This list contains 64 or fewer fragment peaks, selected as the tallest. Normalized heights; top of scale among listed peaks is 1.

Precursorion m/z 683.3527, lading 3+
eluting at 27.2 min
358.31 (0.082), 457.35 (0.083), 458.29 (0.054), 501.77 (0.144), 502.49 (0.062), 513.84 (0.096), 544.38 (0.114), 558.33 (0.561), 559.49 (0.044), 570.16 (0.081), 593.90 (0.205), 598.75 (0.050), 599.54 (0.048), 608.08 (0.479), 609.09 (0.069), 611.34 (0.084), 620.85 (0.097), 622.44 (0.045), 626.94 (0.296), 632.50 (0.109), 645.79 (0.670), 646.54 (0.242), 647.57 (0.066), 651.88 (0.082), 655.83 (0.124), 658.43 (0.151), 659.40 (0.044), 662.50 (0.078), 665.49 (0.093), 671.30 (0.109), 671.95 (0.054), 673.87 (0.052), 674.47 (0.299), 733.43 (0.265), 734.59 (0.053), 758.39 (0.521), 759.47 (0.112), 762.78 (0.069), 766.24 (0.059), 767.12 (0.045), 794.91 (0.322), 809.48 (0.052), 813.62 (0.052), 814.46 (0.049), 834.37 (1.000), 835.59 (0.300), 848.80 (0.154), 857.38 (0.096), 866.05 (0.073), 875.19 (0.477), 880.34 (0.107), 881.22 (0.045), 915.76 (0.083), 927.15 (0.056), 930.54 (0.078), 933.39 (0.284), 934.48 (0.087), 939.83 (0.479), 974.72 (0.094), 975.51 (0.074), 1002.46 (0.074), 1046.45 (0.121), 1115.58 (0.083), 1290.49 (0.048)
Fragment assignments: y6 at 632.50, y7 at 733.43, y8 at 834.37, y9 at 933.39, y10 at 1046.45, y12 at 1290.49, y12²⁺ at 645.79, y15²⁺ at 794.91, y16²⁺ at 875.19, y17²⁺ at 939.83, y17³⁺ at 626.94, b7 at 758.39, b9 at 1002.46, b9²⁺ at 501.77, b10 at 1115.58, b10²⁺ at 558.33, b11²⁺ at 608.08, b12²⁺ at 658.43, b17²⁺ at 915.76, y17-H2O²⁺ at 930.54, b16-H2O²⁺ at 857.38, y7+i at 734.59, b7+i at 759.47, y9+i at 934.48
Sequences that fit:
- VAEC[+57.0215]GKIPM[+15.9949]IVTTDAEVAK - near certain, 99%
Modified residues: carbamidomethylation on C4 and oxidation on M9; Calculated monoisotopic mass: 2047.0330 Da; Explained intensity: 64%; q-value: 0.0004; From protein: Acetyl-CoA decarbonylase/synthase complex subunit gamma (FXB42_03305, A0A5D0WUF0); Residues whose order the peaks leave open: V1-A2, G5-I7, P8-M9, D14-V17, A18-K19

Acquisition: The study covers Acetobacterium wieringae and Anaerotignum neopropionicum DSM 3847. The study asks how a synthetic co-culture of the carboxydotrophic acetogen Acetobacterium wieringae strain JM and the propionigenic Anaerotignum neopropionicum converts carbon monoxide into propionate. Co-cultures grown on CO with acetate were sampled for proteomics at the acetogenic phase (day 4) and at later propionigenic phases (days 11 and 15); gel lanes were cut into slices and measured separately. Sample conditions: strain: Acetobacterium wieringae strain JM + Anaerotignum neopropionicum DSM 3847; material: cell pellet; treatment: carbon monoxide with 20 mM acetate; medium: basal medium with 1 mM formate, 0.1 g/L yeast extract, 20 mM acetate, CO/N2/CO2 (50:30:20) headspace; time: day 15; extract: SDS lysate, in-gel trypsin digest; fraction: gel slice 2. Proteolytic enzyme: trypsin. Data were collected with CID fragmentation on LTQ Orbitrap. Fragment m/z values are accurate only to about 0.5.